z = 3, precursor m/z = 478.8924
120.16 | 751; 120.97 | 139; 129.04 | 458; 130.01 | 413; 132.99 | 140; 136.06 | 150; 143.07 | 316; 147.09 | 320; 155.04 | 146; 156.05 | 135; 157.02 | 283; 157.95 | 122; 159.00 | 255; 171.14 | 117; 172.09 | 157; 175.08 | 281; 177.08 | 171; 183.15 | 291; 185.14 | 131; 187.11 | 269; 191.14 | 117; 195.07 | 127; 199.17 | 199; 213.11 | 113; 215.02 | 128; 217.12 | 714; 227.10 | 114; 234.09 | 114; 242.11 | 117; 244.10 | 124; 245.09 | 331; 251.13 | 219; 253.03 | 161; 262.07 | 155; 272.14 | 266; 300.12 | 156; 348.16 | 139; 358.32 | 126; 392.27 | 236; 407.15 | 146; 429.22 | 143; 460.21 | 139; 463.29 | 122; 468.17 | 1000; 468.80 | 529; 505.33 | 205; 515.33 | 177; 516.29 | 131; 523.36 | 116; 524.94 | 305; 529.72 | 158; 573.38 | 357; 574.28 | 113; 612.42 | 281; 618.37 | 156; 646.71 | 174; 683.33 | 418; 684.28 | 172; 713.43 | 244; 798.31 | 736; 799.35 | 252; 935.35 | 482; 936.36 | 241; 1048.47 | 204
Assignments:
| m/z | ion |
|---|---|
| 120.16 | imm F |
| 143.07 | b2+ |
| 175.08 | y1+ |
| 244.10 | y2-H2O+ |
| 245.09 | y2-NH3+ |
| 272.14 | b3-H2O+ |
| 468.17 | y7++ |
| 523.36 | y4+ |
| 524.94 | y8++ |
| 573.38 | y9++ |
| 646.71 | y10++ |
| 683.33 | y5+ |
| 684.28 | y5+ iso1 |
| 798.31 | y6+ |
| 799.35 | y6+ iso1 |
| 935.35 | y7+ |
| 936.36 | y7+ iso1 |
| 1048.47 | y8+ |
ID: AAFPLHDC[Carbamidomethyl]NFSR - very high
PTMs: carbamidomethylation on C8
Elemental formula: C63H91N19O18S
Calculated mass: 1433.6510 Da
Share of listed intensity explained: 42%
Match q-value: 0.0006
Neutral mass: 1433.655 Da
Stretches of unproven order: N9-S11

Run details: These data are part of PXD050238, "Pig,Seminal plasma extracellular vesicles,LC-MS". Species: Sus scrofa domesticus. Recorded for this sample: strain: Yorkshire; material: seminal plasma extracellular vesicles; extract: ultracentrifugation-isolated vesicles, urea lysis, FASP trypsin digest. Proteolysis was carried out with trypsin. Spectra were acquired by HCD fragmentation; the instrument was Orbitrap Fusion. Expect fragment mass errors of up to 0.5 m/z.